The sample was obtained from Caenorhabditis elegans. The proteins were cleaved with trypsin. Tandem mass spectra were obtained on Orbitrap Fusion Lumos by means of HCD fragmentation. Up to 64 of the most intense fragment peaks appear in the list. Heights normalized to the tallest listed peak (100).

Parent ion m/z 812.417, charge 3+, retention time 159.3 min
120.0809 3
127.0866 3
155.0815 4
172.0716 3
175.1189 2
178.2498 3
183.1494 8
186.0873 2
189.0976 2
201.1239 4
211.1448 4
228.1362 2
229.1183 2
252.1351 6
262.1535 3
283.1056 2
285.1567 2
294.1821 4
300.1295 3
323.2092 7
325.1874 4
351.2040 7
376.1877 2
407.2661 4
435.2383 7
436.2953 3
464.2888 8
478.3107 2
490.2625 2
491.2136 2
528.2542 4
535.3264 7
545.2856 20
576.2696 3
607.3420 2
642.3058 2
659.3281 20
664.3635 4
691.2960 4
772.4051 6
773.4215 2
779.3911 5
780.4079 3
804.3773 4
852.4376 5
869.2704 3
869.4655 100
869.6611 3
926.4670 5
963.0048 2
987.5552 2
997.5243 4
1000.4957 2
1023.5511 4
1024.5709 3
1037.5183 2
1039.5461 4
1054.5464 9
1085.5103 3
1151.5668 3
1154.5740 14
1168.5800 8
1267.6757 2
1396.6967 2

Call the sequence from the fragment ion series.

The precursor at m/z 812.417 with charge 3+ has a neutral mass of 2434.229 Da.

y series, read from the C-terminus, beginning at water plus a proton (19.018):
y1 175.1189: +156.1011 = R
y2 262.1535: +87.0346 = S
y4 545.2856: +283.1321 = a gap that may be P + W (this step gives no order)
y5 659.3281: +114.0425 = N
y6 772.4051: +113.0770 = L/I
y7 869.4655: +97.0604 = P
y8 997.5243: +128.0588 = Q
y9 1054.5464: +57.0221 = G
y10 1168.5800: +114.0336 = N
y12 1396.6967: +228.1167 = a gap that may be D + L/I, or E + V (this step gives no order)
What remains between the final y ion and the whole peptide (MH+)? 1038.54 = unidentified residues

Stepping through the b ions from the N-terminus, beginning from a proton (1.007):
b2 155.0815: +154.0742 = a gap that may be G + P (this step gives no order)
b3 252.1351: +97.0536 = P
b4 351.2040: +99.0689 = V
b5 464.2888: +113.0848 = L/I
b6 535.3264: +71.0376 = A
b7 664.3635: +129.0371 = E
b8 779.3911: +115.0276 = D
b9 926.4670: +147.0759 = F
b10 1039.5461: +113.0791 = L/I
b11 1154.5740: +115.0279 = D
b12 1267.6757: +113.1017 = L/I

These singly charged ions give only part of the sequence: <154.0742>PVLAEDFLDLNGQPLN<283.1321>SR. Read L as L or I.

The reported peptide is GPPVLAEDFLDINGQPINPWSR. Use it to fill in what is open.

154.0742: GP, 154.074 by calculation
283.1321: PW, 283.132 by calculation
Calculated mass 2434.228 Da; observed 2434.229 Da.

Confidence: very high, 99%
Interpreted peaks: 175.1189 y1, 262.1535 y2, 545.2856 y4, 659.3281 y5, 772.4051 y6, 869.4655 y7, 435.2383 y7++, 997.5243 y8, 1054.5464 y9, 1168.5800 y10, 1396.6967 y12, 155.0815 b2, 252.1351 b3, 351.2040 b4, 464.2888 b5, 535.3264 b6, 664.3635 b7, 779.3911 b8, 926.4670 b9, 1039.5461 b10, 1154.5740 b11, 1267.6757 b12, 528.2542 y4-NH3, 642.3058 y5-NH3, 852.4376 y7-NH3, 490.2625 y8-H2O++, 1037.5183 y9-NH3, 1151.5668 y10-NH3, 127.0866 a2, 323.2092 a4, 436.2953 a5, 172.0716 NG internal, 183.1494 PI-CO internal, 186.0873 GQ internal, 201.1239 LD-CO internal, 211.1448 PI internal, 228.1362 IN internal, 229.1183 LD internal, 285.1567 ING internal, 294.1821 PPV internal, 300.1295 NGQ internal, 325.1874 PIN internal, 376.1877 DFL internal, 407.2661 PPVL internal, 491.2136 DFLD internal, 120.0809 immonium F